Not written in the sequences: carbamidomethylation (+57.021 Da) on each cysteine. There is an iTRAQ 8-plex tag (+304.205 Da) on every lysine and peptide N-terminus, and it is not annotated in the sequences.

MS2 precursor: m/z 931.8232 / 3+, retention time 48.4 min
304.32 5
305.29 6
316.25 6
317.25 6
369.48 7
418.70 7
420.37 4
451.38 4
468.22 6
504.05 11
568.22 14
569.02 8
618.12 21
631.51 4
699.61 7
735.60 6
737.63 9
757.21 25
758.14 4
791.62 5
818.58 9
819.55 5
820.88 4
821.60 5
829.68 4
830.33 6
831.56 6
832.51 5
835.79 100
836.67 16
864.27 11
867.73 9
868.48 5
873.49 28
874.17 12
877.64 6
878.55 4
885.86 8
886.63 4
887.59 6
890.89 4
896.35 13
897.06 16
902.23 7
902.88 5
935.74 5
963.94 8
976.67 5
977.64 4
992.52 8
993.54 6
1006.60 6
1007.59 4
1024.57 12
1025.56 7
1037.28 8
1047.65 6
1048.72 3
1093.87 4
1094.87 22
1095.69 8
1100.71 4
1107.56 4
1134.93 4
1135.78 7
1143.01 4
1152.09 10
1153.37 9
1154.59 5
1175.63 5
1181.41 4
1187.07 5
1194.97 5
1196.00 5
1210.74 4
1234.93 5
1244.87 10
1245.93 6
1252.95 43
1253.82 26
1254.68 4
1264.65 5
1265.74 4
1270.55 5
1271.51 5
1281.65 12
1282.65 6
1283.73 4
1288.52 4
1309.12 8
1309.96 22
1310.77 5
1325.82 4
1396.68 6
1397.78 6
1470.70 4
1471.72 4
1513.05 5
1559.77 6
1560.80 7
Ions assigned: 868.48: y8, 1024.57: y9 +R, 1281.65: y11 +QE, 1396.68: y12 +D, 1559.77: y13 +Y, 737.63: b1 +K, 935.74: b3 +VV, 1135.78: b5 +AE, 1234.93: b6 +V, 618.12: b6 2+, 1513.05: b8 +YD, 757.21: b8 2+, 963.94: b11 2+ +QER, 1037.28: b12 2+ +F, 1094.87: b13 2+ +D, 1152.09: b14 2+ +N, 1252.95: b16 2+ +SD, 835.79: b16 3+, 1309.12: b17 2+ +L, 873.49: b17 3+, 818.58: b2-H2O, 504.05: b4 2+ or y9-H2O 2+, 819.55: b2-H2O iso1, 1025.56: y9 iso1, 1282.65: y11 iso1, 1397.78: y12 iso1, 1560.80: y13 iso1
Match: KVVAEVYDQERFDNSDLSA (confidence 99%)
Modified residues: only the fixed ones; Elemental formula: C108[13C]14H193N31[15N]2O41; Explained intensity: 46%; Bonds covered: 13 of 18; Measured neutral mass: 2792.448 Da; Order not shown by the fragments: A4-E5, Q9-E10, S15-D16, S18-A19

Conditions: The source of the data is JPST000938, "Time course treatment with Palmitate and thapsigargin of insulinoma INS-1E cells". Sample origin: Rattus rattus. Recorded for this sample: material: INS-1E insulinoma cells; strain: INS-1E. Digest: trypsin. Acquired on LTQ Orbitrap Velos with CID. Fragment tolerance: 0.5 m/z.